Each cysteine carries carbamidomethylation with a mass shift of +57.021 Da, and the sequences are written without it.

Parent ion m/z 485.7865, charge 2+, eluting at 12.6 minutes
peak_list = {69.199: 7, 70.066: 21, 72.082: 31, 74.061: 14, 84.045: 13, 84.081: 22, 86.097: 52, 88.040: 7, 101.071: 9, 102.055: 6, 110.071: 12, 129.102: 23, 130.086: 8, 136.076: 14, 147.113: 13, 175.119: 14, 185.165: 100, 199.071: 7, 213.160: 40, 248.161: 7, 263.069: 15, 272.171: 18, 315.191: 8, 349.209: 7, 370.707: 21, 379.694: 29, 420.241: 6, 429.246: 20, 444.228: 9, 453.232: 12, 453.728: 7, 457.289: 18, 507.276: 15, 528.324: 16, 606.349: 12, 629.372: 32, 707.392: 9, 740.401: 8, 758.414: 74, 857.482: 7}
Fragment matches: 70.066 immonium P, 72.082 immonium V, 74.061 immonium T, 84.045 immonium E-H2O, 84.081 immonium K-NH3, 86.097 immonium L/I, 102.055 immonium E, 175.119 y1, 185.165 a2, 213.160 b2, 272.171 y2, 315.191 y6 2+, 370.707 y7-H2O 2+, 420.241 y8-H2O 2+, 429.246 y8 2+, 457.289 y4, 528.324 y5, 629.372 y6, 740.401 y7-H2O, 758.414 y7, 857.482 y8
Best hit: LVETAGKPR
Probability correct: 99%
Modifications: none
Chemical formula: C42H75N13O13
Error: -2.3 ppm
Cleavages seen: 7 of 8
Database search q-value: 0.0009
Measured neutral mass: 969.558 Da
Order not shown by the fragments: G6-K7

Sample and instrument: The sample is from Methylocystis hydrogenophila. Sample conditions: strain: SC2; material: cells. Proteins were subjected to digestion with trypsin. Measurements were performed with Q Exactive as the instrument.